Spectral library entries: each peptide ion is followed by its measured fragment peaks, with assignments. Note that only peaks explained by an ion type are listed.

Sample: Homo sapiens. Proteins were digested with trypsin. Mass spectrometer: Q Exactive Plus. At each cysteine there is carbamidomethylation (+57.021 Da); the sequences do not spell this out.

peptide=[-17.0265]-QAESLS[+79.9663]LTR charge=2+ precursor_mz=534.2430
155.081|0.346 = a2
173.128|0.187 = int(SL-CO)
175.118|0.397 = y1
183.076|0.302 = b2
199.071|0.210 = int(ES-H2O)
201.124|0.083 = int(SL)
217.082|0.074 = int(ES)
276.166|0.345 = y2
312.117|0.226 = b3
329.698|0.080 = y6-H3PO4 2+
381.139|0.109 = b4-H2O
389.250|0.083 = y3
399.150|0.087 = b4
458.271|1.000 = y4-H3PO4
538.239|0.063 = y4-H2O
556.248|0.119 = y4
571.355|0.685 = y5-H3PO4
658.389|0.803 = y6-H3PO4
Certainty: 99%